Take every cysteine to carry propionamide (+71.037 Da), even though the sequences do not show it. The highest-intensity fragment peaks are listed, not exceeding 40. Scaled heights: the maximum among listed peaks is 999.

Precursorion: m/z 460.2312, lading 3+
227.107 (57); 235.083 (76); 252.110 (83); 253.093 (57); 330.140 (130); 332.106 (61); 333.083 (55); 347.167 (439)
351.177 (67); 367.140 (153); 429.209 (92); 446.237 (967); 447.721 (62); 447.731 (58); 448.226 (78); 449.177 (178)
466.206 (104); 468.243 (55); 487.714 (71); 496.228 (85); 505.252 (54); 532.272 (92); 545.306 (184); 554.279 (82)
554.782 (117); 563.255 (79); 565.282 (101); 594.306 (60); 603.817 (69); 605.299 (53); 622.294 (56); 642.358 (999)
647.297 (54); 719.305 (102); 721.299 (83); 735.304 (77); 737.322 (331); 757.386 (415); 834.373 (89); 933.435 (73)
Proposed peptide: GDVVNHDPVVGDR, 0.99
Formula: C57H91N19O21 | Calculated monoisotopic mass: 1377.6637 Da | Error: +5.9 ppm | Bond coverage: 8 of 12 | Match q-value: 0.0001 | Precursor neutral mass: 1377.672 Da | Peptide ends: one end was not made by the enzyme | Order taken from the database: G1-D2, V4-N5, G11-R13
Interpreted peaks: internal-NH 252.11; internal-HD 253.09; y3-NH3 330.14; y3 347.17; internal-VNH 351.18; y4-NH3 429.21; y4 446.24; y8^2 447.72; internal-VNHD 466.21; internal-PVVGD 468.24; y9-NH3^2 496.23; y5 545.31; y10^2 554.28; y11^2 603.82; b6 622.29; y6 642.36; b7-H2O 719.31; b7 737.32; y7 757.39; b8 834.37; b9 933.44

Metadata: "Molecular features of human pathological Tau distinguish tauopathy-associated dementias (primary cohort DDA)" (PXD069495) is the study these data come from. The sample analysed here came from Homo sapiens. Sample conditions: material: cerebral cortex; clinical group: Alzheimer disease; extract: sarkosyl-insoluble fraction. The proteins had been digested by trypsin. Spectra were acquired on timsTOF Pro.